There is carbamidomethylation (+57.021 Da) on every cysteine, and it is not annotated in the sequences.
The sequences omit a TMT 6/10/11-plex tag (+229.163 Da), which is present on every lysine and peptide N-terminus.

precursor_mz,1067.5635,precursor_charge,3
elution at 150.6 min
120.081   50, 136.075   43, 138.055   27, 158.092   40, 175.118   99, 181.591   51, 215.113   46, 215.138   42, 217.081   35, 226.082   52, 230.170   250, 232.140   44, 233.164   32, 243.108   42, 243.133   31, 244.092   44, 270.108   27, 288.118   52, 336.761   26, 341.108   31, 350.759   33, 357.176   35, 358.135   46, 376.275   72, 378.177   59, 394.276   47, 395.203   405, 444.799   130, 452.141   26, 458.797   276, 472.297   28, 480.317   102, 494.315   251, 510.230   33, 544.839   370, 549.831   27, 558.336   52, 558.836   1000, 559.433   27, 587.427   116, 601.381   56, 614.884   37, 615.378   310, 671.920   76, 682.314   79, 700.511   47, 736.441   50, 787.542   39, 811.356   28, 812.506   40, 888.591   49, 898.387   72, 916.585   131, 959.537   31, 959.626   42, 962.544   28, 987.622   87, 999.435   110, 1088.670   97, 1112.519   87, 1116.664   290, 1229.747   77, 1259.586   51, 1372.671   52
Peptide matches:
1. KLSEAEILENQDLFLTSEATDYGR, 0.99
Modifications: only the fixed ones; Chemical formula: C135[13C]8H228N32[15N]2O48; Intensity explained: 82%; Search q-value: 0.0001; Taxon: Sus scrofa; Neutral mass: 3199.669 Da; Residues whose order the peaks leave open: N10-D12, A19-T20
Ion assignments: 175.118 -> y1, 232.140 -> y2, 395.203 -> y3, 510.230 -> y4, 682.314 -> y6, 811.356 -> y7, 898.387 -> y8, 999.435 -> y9, 1112.519 -> y10, 1259.586 -> y11, 1372.671 -> y12, 587.427 -> b1, 700.511 -> b2, 350.759 -> b2^2+, 787.542 -> b3, 394.276 -> b3^2+, 916.585 -> b4, 458.797 -> b4^2+, 987.622 -> b5, 494.315 -> b5^2+, 1116.664 -> b6, 558.836 -> b6^2+, 1229.747 -> b7, 615.378 -> b7^2+, 671.920 -> b8^2+, 736.441 -> b9^2+, 158.092 -> y1-NH3, 215.113 -> y2-NH3, 378.177 -> y3-NH3, 549.831 -> b6-H2O^2+, 962.544 -> b13-H2O^2+, 559.433 -> a1, 888.591 -> a4, 959.626 -> a5, 1088.670 -> a6, 215.138 -> int(LT), 217.081 -> int(SE), 226.082 -> int(EN-H2O), 243.108 -> int(NQ), 243.133 -> int(EI), 244.092 -> int(EN), 270.108 -> int(SEA-H2O), 288.118 -> int(SEA), 357.176 -> int(LEN), 358.135 -> int(NQD), 120.081 -> immonium F, 136.075 -> immonium Y, 230.170 -> intact tag

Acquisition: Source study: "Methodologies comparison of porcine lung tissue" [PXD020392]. Sample: Sus scrofa domesticus. The study compares lung proteomes of control pigs and pigs that breathed hydrogen sulfide, using this as a test case for MS2, SPS-MS3 and real-time-search MS3 acquisition of TMT-labelled peptides. All conditions are pooled in one TMT 11-plex, so each run holds a mix of control and H2S samples and differs only in acquisition method. Sample details: material: lung tissue; tmt mix: control and hydrogen sulfide inhalation lung samples; fraction: fraction 4. Digestion of the proteins employed trypsin. Fragmentation by HCD; spectra measured on Orbitrap Fusion Lumos.